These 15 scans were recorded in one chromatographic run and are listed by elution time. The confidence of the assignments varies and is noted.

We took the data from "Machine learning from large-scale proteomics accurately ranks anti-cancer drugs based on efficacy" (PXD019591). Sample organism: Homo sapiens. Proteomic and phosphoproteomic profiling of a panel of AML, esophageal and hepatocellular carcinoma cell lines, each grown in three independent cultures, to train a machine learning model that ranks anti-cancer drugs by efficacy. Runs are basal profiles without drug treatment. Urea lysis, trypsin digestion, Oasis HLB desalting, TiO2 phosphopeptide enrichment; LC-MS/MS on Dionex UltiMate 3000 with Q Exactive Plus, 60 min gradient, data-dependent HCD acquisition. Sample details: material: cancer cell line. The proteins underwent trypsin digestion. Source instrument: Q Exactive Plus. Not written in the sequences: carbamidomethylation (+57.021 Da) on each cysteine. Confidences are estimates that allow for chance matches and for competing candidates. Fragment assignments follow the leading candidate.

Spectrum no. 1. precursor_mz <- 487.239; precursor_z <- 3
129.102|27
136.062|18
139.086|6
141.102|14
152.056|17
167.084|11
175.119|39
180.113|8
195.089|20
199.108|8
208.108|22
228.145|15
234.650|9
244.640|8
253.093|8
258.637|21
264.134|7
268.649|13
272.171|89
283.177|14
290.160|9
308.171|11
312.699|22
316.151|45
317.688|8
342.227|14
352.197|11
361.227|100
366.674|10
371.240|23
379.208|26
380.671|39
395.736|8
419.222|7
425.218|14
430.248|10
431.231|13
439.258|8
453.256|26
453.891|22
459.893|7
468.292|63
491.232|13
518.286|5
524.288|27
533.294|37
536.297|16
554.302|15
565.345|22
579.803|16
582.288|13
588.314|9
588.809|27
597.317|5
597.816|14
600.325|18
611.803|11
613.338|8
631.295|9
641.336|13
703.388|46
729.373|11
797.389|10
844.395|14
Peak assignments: y1+ at 175.119, y3+ at 371.240, y4+ at 468.292, y4++ at 234.650, y5+ at 565.345, y5++ at 283.177, y6++ at 366.674, b2+ at 228.145, b4+ at 453.256, b5+ at 554.302, b6+ at 641.336, y6-H3PO4++ at 317.688, b3-NH3+ at 308.171, b5-H2O+ at 536.297, b5-H2O++ at 268.649, b8-H3PO4+ at 797.389, a6+ at 613.338
Call: RAPQTSSS[Phospho]PPPVR
Confidence in the match: 90%
Other candidates: RAPQTSS[Phospho]SPPPVR, 5%
Protein's organism: Homo sapiens

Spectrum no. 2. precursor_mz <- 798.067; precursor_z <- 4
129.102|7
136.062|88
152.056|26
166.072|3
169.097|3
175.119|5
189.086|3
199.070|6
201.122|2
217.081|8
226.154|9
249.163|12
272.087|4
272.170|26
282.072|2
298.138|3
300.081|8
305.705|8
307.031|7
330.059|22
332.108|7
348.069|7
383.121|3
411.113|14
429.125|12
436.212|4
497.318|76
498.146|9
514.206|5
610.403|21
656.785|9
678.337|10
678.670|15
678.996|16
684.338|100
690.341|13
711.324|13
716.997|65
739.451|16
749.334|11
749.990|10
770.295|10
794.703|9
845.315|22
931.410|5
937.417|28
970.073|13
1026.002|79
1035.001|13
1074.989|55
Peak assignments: y1+ at 175.119, y2+ at 272.170, y4+ at 497.318, y4++ at 249.163, y5+ at 610.403, y5++ at 305.705, y6+ at 739.451, b2+ at 201.122, y18-H3PO4++ at 1074.989, b3-H2O+ at 298.138, b8-H3PO4+ at 845.315, internal SED at 332.108
Call: ISDS[Phospho]ESEDPPRHQAS[Phospho]DS[Phospho]ENEELPKPR
Confidence in the match: 50%
Other candidates: ISDSES[Phospho]EDPPRHQAS[Phospho]DS[Phospho]ENEELPKPR, 25%; IS[Phospho]DSESEDPPRHQAS[Phospho]DS[Phospho]ENEELPKPR, 10%
Protein's organism: Homo sapiens

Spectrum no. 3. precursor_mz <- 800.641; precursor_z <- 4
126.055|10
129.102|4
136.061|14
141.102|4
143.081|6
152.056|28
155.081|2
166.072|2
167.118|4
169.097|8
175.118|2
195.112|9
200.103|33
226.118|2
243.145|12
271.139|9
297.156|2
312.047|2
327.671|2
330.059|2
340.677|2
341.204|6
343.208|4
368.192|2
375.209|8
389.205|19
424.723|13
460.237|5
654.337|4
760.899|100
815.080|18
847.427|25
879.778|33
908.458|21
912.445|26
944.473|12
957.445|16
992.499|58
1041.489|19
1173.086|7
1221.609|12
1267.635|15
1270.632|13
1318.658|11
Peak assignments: y1+ at 175.118, y3+ at 343.208, y7++ at 341.204, y15+ at 1267.635, y17++ at 760.899, y20++ at 957.445, y22++ at 1041.489, y29+++ at 912.445, b2+ at 143.081, b3+ at 200.103, b4+ at 271.139, b5+ at 368.192, y20-H3PO4++ at 908.458, y22-H3PO4++ at 992.499, y28-H3PO4++ at 1270.632, a4+ at 243.145, internal AP-CO at 141.102, internal PG at 155.081, internal PP-CO at 167.118, internal AP at 169.097, internal PP at 195.112, internal GAP at 226.118, internal AGAP at 297.156
Call: AAGAPPPPPPGHAPAPES[Phospho]PRPGSGSGSGPGLAPAR
Confidence in the match: 90%
Other candidates: n/a
Protein's organism: Homo sapiens

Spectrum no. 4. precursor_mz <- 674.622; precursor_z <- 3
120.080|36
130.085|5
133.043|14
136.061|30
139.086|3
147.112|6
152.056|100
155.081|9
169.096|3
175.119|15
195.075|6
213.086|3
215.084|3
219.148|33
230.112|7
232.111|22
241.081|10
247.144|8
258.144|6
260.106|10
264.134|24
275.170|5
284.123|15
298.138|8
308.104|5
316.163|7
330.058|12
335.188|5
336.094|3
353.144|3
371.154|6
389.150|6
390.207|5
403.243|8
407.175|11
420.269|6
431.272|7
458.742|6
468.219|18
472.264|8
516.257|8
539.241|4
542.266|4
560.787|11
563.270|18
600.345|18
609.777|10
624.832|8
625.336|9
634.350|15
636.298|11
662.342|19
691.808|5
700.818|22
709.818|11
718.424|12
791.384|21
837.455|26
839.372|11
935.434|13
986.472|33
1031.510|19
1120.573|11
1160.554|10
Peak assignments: y1+ at 175.119, y3+ at 431.272, y6+ at 718.424, b2+ at 247.144, b3+ at 407.175, y8-H3PO4++ at 458.742, y9-H3PO4+ at 1031.510, y9-H3PO4++ at 516.257, y10-H3PO4+ at 1160.554, y12-H3PO4++ at 709.818, y14-H3PO4++ at 839.372, a2+ at 219.148, internal CVE at 389.150, imm F at 120.080, imm C(cam) at 133.043
Call: VFCVEEEDS[Phospho]ESSLQKR
Confidence in the match: 90%
Other candidates: n/a

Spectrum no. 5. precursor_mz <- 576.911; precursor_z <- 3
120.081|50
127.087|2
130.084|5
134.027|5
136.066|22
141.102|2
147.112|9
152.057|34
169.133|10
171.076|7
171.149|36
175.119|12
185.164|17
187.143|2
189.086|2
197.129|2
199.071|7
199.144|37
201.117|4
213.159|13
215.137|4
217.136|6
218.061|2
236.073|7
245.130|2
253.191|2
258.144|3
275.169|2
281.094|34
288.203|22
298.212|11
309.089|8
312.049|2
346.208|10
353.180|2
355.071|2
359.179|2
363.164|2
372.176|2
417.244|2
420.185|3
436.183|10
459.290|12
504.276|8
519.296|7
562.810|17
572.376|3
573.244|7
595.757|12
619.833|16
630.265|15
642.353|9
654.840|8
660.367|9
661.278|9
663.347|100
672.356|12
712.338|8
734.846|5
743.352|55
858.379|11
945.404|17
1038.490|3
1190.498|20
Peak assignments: y1+ at 147.112, y3+ at 436.183, y4+ at 573.244, y5+ at 630.265, y6+ at 743.352, y6++ at 372.176, y7+ at 858.379, y8+ at 945.404, b2+ at 199.144, y1-NH3+ at 130.084, y2-H2O+ at 258.144, a2+ at 171.149
Call: VVLM[Oxidation]GS[Phospho]TSDLGHCEK
Confidence in the match: 70%
Other candidates: VVLM[Oxidation]GST[Phospho]SDLGHCEK, 20%
Protein's organism: Homo sapiens

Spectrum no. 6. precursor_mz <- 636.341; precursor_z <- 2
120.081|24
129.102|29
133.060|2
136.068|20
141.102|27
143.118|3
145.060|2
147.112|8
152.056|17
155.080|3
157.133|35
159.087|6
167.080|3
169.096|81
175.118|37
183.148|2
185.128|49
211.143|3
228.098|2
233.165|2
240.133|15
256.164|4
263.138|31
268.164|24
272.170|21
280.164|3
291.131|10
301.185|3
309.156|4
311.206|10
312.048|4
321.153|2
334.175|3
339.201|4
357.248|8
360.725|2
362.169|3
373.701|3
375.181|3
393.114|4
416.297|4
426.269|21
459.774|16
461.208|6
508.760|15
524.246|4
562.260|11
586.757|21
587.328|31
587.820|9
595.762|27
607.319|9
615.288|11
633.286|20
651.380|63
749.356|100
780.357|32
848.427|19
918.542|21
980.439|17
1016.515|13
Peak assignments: y1+ at 147.112, y3+ at 357.248, y4+ at 524.246, y6+ at 749.356, y6++ at 375.181, y7+ at 848.427, y9+ at 1016.515, y9++ at 508.760, b2+ at 185.128, b3+ at 256.164, y1-H2O+ at 129.102, y4-H3PO4+ at 426.269, y6-H3PO4+ at 651.380, y9-H3PO4+ at 918.542, y9-H3PO4++ at 459.774, a2+ at 157.133, internal APA at 240.133, internal PAV at 268.164, internal APAV at 339.201, internal PQS[Phospho] at 393.114
Call: ALAPAVPQS[Phospho]PLK
Confidence in the match: 99%
Other candidates: n/a
Protein's organism: Homo sapiens

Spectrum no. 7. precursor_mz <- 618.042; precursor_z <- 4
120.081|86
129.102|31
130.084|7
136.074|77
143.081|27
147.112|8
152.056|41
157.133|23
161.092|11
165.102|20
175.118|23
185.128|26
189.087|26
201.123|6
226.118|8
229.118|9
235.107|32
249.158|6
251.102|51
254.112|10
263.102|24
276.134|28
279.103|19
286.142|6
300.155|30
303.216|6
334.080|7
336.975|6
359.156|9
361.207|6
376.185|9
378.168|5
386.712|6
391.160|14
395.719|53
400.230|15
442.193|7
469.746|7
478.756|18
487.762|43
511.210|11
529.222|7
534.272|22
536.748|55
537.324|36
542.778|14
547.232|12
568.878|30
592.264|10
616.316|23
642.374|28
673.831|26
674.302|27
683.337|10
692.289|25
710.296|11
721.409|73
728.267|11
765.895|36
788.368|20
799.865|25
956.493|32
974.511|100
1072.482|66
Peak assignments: y1+ at 147.112, y2+ at 303.216, y4+ at 537.324, y6+ at 721.409, y6++ at 361.207, y9+ at 1072.482, y9++ at 536.748, y11++ at 674.302, y13++ at 788.368, b2+ at 189.087, b6+ at 547.232, b7+ at 710.296, y1-H2O+ at 129.102, y1-NH3+ at 130.084, y7-H3PO4++ at 395.719, y9-H3PO4+ at 974.511, y9-H3PO4++ at 487.762, y10-NH3++ at 592.264, b6-H2O+ at 529.222, b7-H2O+ at 692.289, a2+ at 161.092, internal LA-CO at 157.133, internal LA at 185.128, internal LD-CO at 201.123, internal QP at 226.118, internal LD at 229.118, internal DF-CO at 235.107, internal DF at 263.102, internal FQ at 276.134, internal ALD at 300.155, internal GSVD at 359.156, internal LDF at 376.185, internal DFQ at 391.160, imm F at 120.081, imm Y at 136.074
Call: STGSVDYLALDFQPSS[Phospho]PSPHRK
Confidence in the match: 95%
Other candidates: n/a
Protein's organism: Homo sapiens

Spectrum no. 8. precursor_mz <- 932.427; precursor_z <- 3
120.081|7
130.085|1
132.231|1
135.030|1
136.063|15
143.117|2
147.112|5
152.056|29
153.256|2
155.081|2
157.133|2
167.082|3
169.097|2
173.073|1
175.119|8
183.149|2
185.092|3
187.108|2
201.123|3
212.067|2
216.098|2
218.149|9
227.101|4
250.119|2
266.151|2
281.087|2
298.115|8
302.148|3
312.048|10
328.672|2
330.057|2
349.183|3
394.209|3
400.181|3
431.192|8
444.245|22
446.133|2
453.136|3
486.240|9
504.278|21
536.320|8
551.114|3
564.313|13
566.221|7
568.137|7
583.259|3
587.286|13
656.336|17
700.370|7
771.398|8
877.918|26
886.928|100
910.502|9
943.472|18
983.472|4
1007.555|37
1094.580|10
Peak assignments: y1+ at 175.119, y3+ at 349.183, y4+ at 486.240, y5+ at 587.286, y6+ at 700.370, y7+ at 771.398, y17++ at 886.928, y18++ at 943.472, b5+ at 568.137, y17-H2O++ at 877.918, b2-NH3+ at 212.067, b3-H3PO4+ at 298.115, b5-NH3+ at 551.114, internal PS-H2O at 167.082, internal PS at 185.092, internal SL at 201.123, internal SQ at 216.098, internal PSSQ at 400.181, internal S[Phospho]GDI at 453.136
Call: NNS[Phospho]GDILDIPSSQNSSSLNALTHSSR with an M+1 precursor
Confidence in the match: 90%
Other candidates: n/a
Protein's organism: Homo sapiens

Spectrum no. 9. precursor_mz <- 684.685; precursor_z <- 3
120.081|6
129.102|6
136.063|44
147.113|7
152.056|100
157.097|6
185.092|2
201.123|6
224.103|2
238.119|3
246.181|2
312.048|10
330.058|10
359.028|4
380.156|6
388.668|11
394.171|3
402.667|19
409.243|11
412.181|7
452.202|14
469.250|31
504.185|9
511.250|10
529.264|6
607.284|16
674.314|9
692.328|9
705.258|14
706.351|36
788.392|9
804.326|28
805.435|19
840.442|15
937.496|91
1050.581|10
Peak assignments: y1+ at 147.113, y2+ at 246.181, y3+ at 409.243, y8+ at 840.442, y9+ at 937.496, y9++ at 469.250, y10+ at 1050.581, b5+ at 504.185, b7+ at 705.258, b8+ at 804.326, y1-H2O+ at 129.102, b3-H3PO4+ at 238.119, b7-H3PO4+ at 607.284, b8-H3PO4+ at 706.351, internal PS-CO at 157.097, internal PS at 185.092, internal TV at 201.123, internal PSGSTV at 529.264
Call: PAS[Phospho]PASNVVVLPSGSTVYVK
Confidence in the match: 98%
Other candidates: n/a
Protein's organism: Homo sapiens

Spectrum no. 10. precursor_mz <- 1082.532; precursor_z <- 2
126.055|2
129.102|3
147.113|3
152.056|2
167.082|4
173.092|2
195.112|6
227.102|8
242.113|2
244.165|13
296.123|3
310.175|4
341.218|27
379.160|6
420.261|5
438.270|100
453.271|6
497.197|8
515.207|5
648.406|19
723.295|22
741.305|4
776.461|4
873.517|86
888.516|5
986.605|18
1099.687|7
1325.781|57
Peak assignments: y1+ at 147.113, y2+ at 244.165, y3+ at 341.218, y4+ at 438.270, y6+ at 648.406, y8+ at 776.461, y9+ at 873.517, y10+ at 986.605, y11+ at 1099.687, y13+ at 1325.781, b2+ at 173.092, y1-H2O+ at 129.102, y4-H2O+ at 420.261, b6-H3PO4+ at 515.207, b8-H3PO4+ at 741.305, internal PP at 195.112, internal PE at 227.102, internal PELL at 453.271
Call: ATGDTS[Phospho]PEPELLPGAPLPPPK
Confidence in the match: 85%
Other candidates: ATGDT[Phospho]SPEPELLPGAPLPPPK, 15%
Protein's organism: Homo sapiens

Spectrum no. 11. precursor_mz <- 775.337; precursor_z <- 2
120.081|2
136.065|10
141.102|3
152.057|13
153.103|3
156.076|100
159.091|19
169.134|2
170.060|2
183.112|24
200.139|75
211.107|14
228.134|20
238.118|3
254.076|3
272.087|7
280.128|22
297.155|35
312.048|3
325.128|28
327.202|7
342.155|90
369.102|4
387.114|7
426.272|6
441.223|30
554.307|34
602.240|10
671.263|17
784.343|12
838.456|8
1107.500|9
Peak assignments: y1+ at 156.076, y2+ at 342.155, y3+ at 441.223, y4+ at 554.307, y7+ at 838.456, b2+ at 228.134, b2-NH3+ at 211.107, b3-H3PO4+ at 297.155, a2+ at 200.139, internal NVL at 327.202, internal NVLV at 426.272, imm W at 159.091
Call: NLS[Phospho]SDDANVLVWH
Confidence in the match: 80%
Other candidates: NLSS[Phospho]DDANVLVWH, 15%
Protein's organism: Homo sapiens

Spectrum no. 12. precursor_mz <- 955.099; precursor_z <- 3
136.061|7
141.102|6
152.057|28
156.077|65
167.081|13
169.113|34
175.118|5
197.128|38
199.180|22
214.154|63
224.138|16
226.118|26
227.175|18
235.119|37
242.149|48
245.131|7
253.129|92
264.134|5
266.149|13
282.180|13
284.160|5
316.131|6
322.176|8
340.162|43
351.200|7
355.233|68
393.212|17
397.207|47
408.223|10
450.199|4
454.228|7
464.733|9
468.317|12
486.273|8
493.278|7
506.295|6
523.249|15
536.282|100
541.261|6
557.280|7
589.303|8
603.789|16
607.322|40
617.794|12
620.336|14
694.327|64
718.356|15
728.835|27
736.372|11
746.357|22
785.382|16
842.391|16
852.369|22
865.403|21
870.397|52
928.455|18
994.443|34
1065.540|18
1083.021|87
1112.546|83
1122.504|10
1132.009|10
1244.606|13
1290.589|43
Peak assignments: y1+ at 156.077, y2+ at 253.129, y3+ at 340.162, y5+ at 536.282, y6+ at 607.322, y8+ at 865.403, y9+ at 994.443, y10+ at 1122.504, y12+ at 1290.589, y13++ at 694.327, b2+ at 242.149, y2-H2O+ at 235.119, y6-H2O+ at 589.303, y7-H2O+ at 718.356, y14-H3PO4++ at 728.835, y17-H3PO4++ at 870.397, b2-H2O+ at 224.138, b3-NH3+ at 322.176, b4-NH3+ at 393.212, b5-NH3+ at 506.295, b6-H2O+ at 620.336, b11-H2O+ at 1065.540, a2+ at 214.154, internal PV at 197.128, internal LM at 245.131, internal PPA at 266.149, internal LPA at 282.180, internal PVS at 284.160, internal PALD at 397.207, internal PALDG at 454.228, internal PPAQE at 523.249, internal PALDGS at 541.261
Call: QLPALDGSLMGPES[Phospho]PPAQEEEAPVSPH
Confidence in the match: 90%
Other candidates: QLPALDGS[Phospho]LMGPESPPAQEEEAPVSPH, 5%
Protein's organism: Homo sapiens

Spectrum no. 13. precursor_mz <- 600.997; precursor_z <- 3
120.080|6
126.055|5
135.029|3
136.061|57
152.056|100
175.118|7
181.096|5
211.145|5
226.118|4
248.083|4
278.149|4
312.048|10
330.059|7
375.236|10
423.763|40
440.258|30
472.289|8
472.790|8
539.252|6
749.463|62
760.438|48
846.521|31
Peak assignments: y1+ at 175.118, y4+ at 440.258, y7+ at 749.463, y7++ at 375.236, y8+ at 846.521, y8++ at 423.763, y9++ at 472.289, b2-H3PO4+ at 181.096, b3-H3PO4+ at 278.149, b9-H3PO4+ at 760.438, internal PL at 211.145, internal PGA at 226.118, y9++ isotope at 472.790
Call: T[Phospho]PPGALLGAPPPLVPAPR
Confidence in the match: 90%
Other candidates: n/a
Protein's organism: Homo sapiens

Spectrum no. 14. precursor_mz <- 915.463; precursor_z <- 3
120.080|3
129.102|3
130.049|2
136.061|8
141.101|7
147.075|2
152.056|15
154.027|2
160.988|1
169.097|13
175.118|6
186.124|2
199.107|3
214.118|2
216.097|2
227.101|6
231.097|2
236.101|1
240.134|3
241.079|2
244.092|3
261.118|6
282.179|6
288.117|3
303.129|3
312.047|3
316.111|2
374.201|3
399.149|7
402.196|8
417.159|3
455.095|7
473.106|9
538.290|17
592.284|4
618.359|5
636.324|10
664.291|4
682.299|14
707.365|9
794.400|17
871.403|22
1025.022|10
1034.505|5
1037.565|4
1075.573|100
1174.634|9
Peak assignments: y1+ at 175.118, y6+ at 636.324, y7+ at 707.365, y8+ at 794.400, y11+ at 1075.573, y11++ at 538.290, y12+ at 1174.634, b3+ at 316.111, b4+ at 417.159, b7+ at 682.299, b11+ at 1034.505, b4-H2O+ at 399.149, b7-H2O+ at 664.291, a3+ at 288.117, internal PA-CO at 141.101, internal PA at 169.097, internal TP at 199.107, internal ET at 231.097, internal APA at 240.134, internal PLA at 282.179
Call: EGETPPAPAALSS[Phospho]PLAVPALSASSLSSR with an M+1 precursor
Confidence in the match: 70%
Other candidates: EGETPPAPAALS[Phospho]SPLAVPALSASSLSSR with an M+1 precursor, 15%
Protein's organism: Homo sapiens

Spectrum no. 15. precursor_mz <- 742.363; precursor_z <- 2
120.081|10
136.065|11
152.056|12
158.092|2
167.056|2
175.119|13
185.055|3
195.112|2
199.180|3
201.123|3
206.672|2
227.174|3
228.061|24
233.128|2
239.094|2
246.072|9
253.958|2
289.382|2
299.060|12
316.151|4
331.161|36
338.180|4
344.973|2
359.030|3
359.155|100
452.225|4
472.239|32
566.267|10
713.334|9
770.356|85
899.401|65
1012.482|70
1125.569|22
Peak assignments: y1+ at 175.119, y2+ at 338.180, y3+ at 452.225, y4+ at 566.267, y5+ at 713.334, y6+ at 770.356, y7+ at 899.401, y8+ at 1012.482, y9+ at 1125.569, b2+ at 246.072, b3+ at 359.155, b4+ at 472.239, y1-NH3+ at 158.092, b2-H2O+ at 228.061, a3+ at 331.161, internal LL-CO at 199.180, internal LL at 227.174, imm F at 120.081
Call: [Carbamyl]-SDLLLEGFNNYR
Confidence in the match: 90%
Other candidates: n/a
Protein's organism: Homo sapiens